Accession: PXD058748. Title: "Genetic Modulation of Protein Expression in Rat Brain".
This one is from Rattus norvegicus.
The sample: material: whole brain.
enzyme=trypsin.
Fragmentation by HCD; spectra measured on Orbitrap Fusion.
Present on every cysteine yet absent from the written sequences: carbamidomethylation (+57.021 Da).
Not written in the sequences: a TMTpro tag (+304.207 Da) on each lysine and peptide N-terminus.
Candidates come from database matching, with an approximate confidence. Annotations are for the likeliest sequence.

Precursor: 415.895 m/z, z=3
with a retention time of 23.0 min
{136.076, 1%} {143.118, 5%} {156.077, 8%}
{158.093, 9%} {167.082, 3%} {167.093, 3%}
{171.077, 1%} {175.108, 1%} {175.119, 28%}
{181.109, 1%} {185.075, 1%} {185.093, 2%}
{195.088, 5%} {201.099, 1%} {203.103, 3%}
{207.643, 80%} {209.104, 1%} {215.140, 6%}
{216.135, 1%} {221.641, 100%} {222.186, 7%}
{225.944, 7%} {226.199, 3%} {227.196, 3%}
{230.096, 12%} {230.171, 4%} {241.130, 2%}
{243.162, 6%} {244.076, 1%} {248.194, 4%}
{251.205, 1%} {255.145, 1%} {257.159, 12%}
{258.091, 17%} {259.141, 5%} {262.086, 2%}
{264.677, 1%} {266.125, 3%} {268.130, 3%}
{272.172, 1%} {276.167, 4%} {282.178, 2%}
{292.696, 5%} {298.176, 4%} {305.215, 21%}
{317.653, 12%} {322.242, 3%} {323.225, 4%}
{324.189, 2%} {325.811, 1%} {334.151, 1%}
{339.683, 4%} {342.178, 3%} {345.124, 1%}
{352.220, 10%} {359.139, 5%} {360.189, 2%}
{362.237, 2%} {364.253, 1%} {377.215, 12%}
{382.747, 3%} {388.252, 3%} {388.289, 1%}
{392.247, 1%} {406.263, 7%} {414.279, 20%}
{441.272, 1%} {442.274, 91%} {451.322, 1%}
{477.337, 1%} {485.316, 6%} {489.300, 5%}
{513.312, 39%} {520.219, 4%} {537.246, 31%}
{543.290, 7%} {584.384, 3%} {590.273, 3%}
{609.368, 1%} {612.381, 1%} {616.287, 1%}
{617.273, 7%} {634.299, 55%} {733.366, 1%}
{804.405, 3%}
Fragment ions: 175.119 = y1 +R | 276.167 = y2 +T | 377.215 = y3 +T | 537.246 = y4 +C | 634.299 = y5 +P | 317.653 = y5^2 | 733.366 = y6 +V | 804.405 = y7 +A | 442.274 = b1 +H | 221.641 = b1^2 | 513.312 = b2 +A | 257.159 = b2^2 | 612.381 = b3 +V | 158.093 = y1-NH3 | 259.141 = y2-NH3 | 360.189 = y3-NH3 | 520.219 = y4-NH3 | 616.287 = y5-H2O | 617.273 = y5-NH3 | 414.279 = a1 | 485.316 = a2 | 584.384 = a3 | 175.108 = int(TT-CO) | 185.093 = int(TT-H2O) | 203.103 = int(TT) | 230.096 = int(PC-CO) | 244.076 = int(CT-H2O) | 258.091 = int(PC) | 262.086 = int(CT) | 359.139 = int(PCT) | 305.215 = tag ion
Suggested sequence: HAVPCTTR, probability 0.99
Calculated mass: 1244.6620 Da | Explained intensity: 68% | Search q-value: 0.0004 | Order not shown by the fragments: none